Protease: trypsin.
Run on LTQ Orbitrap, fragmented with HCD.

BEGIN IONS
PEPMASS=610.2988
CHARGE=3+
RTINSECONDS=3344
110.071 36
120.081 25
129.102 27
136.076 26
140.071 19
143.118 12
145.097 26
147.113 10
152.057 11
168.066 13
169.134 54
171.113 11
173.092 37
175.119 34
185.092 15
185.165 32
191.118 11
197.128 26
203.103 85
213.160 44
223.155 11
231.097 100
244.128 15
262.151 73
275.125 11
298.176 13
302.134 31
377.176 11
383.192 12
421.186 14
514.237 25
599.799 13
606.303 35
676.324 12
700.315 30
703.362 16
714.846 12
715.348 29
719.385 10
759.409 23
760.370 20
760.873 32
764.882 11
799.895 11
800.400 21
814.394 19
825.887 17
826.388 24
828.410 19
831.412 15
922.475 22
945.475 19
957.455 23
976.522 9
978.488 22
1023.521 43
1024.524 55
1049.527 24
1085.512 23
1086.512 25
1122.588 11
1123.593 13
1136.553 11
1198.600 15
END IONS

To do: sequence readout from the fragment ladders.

The 3+ precursor at m/z 610.2988 corresponds to a neutral mass of 1827.875 Da.

y ions in order from the C-terminus, measured from water plus a proton (19.018):
y1 175.119: +156.101 = R
y2 262.151: +87.032 = S
y3 377.176: +115.025 = D
y4 514.237: +137.061 = H
y5 700.315: +186.078 = W
y6 828.410: +128.095 = K
y7 957.455: +129.045 = E
y8 1085.512: +128.057 = Q
y9 1198.600: +113.088 = L/I
Between the last y ion and the whole peptide (MH+): 630.28 = a gap, not read here

From the N-terminus, the b series, with one proton (1.007) as its origin:
b2 231.097: +230.090 = tentatively E + T, or M + V, order unknown
b3 302.134: +71.037 = A

Given the precursor mass, the b ion at 302.134 and the y ion at 1198.600 break bonds that are 329.16 apart: a gap, not read here

Together the steps give [230.090 Da]A[329.16 Da]LQEKWHDSR, with each open stretch written as its mass. Each L may be isoleucine.

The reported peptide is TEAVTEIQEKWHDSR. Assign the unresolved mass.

The gap of 230.090 is TE, calculated 230.090.
The gap of 329.16 is VTE, calculated 329.159.
Its calculated mass is 1827.875 Da, and the precursor gives 1827.875.

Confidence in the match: 0.99
Peak labels: immonium H 110.071, y1 175.119, a2 203.103, b2 231.097, y2 262.151, b3 302.134, y3 377.176, b4-H2O 383.192, y4 514.237, y9^2 599.799, y5 700.315, y11^2 714.846, y13^2 799.895, y13^2 M+1 800.400, y6 828.410, y7 957.455, y8 1085.512, y8 M+1 1086.512, y9 1198.600